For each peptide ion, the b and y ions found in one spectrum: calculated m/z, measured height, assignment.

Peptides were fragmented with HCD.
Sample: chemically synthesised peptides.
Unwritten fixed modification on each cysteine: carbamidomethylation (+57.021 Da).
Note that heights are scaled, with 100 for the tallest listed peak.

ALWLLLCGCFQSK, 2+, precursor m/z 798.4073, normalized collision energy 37
147.113	22	y1
185.128	27	b2
234.145	22	y2
362.203	22	y3
371.208	100	b3
484.292	48	b4
509.272	27	y4
597.376	15	b5
669.302	10	y5
726.324	45	y6
886.355	70	y7
999.439	62	y8
1112.523	55	y9
1225.607	20	y10

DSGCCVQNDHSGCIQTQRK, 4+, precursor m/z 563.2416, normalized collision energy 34
147.113	38	y1
203.066	64	b2
266.664	5	y4++
303.214	10	y2
330.693	6	y5++
387.235	8	y6++
405.540	12	y10+++
431.272	21	y3
481.897	16	y12+++
495.761	10	y8++
524.583	23	y13+++
532.320	81	y4
539.277	36	y9++
557.606	57	y14+++
607.807	69	y10++
610.949	66	y15+++
660.379	61	y5
664.293	27	y16+++
665.320	43	y11++
683.300	8	y17+++
722.341	90	y12++
773.463	13	y6
786.371	100	y13++
835.905	81	y14++
915.920	65	y15++
990.515	22	y8
1077.547	19	y9

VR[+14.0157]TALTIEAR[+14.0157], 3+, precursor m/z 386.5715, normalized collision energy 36
186.124	8	b3++
189.135	72	y1
221.642	1	b4++
260.172	77	y2
270.192	7	b2
328.708	2	b6++
371.240	19	b3
389.214	100	y3
442.277	68	b4
502.298	38	y4
555.361	40	b5
603.346	23	y5
656.409	21	b6

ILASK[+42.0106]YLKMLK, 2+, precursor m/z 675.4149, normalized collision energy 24
147.113	30	y1
227.175	42	b2
260.197	10	y2
298.213	14	b3
391.237	12	y3
480.300	5	b8++
519.332	11	y4
526.812	16	y8++
555.350	3	b5
562.331	100	y9++
618.873	50	y10++
632.416	4	y5
718.413	5	b6
795.480	23	y6
831.497	11	b7
959.592	10	b8
965.585	11	y7
1052.617	37	y8
1090.633	22	b9
1123.654	71	y9
1203.717	34	b10

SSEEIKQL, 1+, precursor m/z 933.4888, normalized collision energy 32
175.071	6	b2
260.160	12	y2
304.114	19	b3
388.255	46	y3
433.157	100	b4
501.340	7	y4
546.241	23	b5
674.336	4	b6
802.394	32	b7

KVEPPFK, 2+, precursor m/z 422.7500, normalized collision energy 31
147.113	74	y1
294.181	9	y2
357.213	8	b3
391.234	25	y3
454.266	12	b4
488.287	100	y4
617.329	23	y5
698.387	9	b6
716.398	32	y6

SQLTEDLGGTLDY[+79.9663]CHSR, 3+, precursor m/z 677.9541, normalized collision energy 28
175.119	10	y1
216.098	100	b2
262.151	4	y2
329.182	18	b3
399.210	4	y3
515.694	4	y7++
559.241	4	y4
594.729	9	y9++
623.240	31	y10++
679.782	25	y11++
737.295	35	y12++
801.816	23	y13++
802.270	18	y5
852.340	74	y14++
908.882	78	y15++
917.297	29	y6
1030.381	24	y7
1131.429	11	y8
1188.450	15	y9
1245.472	43	y10
1358.556	4	y11
1473.615	4	b13

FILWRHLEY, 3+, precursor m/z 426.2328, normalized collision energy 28
182.081	32	y1
261.160	16	b2
311.124	4	y2
374.244	2	b3
424.208	1	y3
427.245	17	b6++
452.227	12	y6++
483.787	10	b7++
508.769	100	y7++
548.309	11	b8++
561.267	3	y4
565.311	43	y8++
716.424	4	b5
717.368	14	y5
853.483	15	b6
903.447	28	y6
1016.531	7	y7